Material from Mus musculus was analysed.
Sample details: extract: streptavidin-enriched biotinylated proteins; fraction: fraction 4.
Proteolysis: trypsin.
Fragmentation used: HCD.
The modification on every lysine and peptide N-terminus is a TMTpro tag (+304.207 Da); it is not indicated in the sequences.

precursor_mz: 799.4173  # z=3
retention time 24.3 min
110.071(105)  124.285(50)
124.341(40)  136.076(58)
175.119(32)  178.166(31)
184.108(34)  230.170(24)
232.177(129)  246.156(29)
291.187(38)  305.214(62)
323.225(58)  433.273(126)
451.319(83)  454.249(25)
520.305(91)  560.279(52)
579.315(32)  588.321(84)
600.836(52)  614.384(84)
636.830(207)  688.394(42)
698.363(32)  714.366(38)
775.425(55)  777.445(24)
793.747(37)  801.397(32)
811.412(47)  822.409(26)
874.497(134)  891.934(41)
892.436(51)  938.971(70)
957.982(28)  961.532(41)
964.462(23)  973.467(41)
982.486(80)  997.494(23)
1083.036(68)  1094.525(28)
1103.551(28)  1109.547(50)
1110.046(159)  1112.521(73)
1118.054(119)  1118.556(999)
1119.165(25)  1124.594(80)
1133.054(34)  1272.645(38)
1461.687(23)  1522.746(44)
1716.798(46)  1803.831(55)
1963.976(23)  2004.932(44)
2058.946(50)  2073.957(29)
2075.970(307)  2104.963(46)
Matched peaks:
636.830 → b9(2+)
874.497 → y4
433.273 → b1
520.305 → b2
614.384 → y2
451.319 → y1
1124.594 → y6
982.486 → y14(2+)
938.971 → y13(2+)
305.214 → cleaved tag
136.076 → immonium Y
775.425 → b5
892.436 → b13(2+) iso1
811.412 → y10(2+)
1522.746 → b11
688.394 → b4
973.467 → b14(2+)
891.934 → b13(2+)
961.532 → y5
1272.645 → b9
793.747 → precursor-NH3(3+)
579.315 → b8(2+)
801.397 → b12-H2O(2+)
698.363 → y8(2+)
777.445 → y3
1963.976 → y14
964.462 → b14-H2O(2+)
Peptide: QSPASPERDYSPYYK - high, 99%
Mass error: -0.2 ppm | Matched intensity: 35% | Cleavages seen: 12 of 14 | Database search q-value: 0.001 | Residues the ladder does not order: P3-A4, P6-E7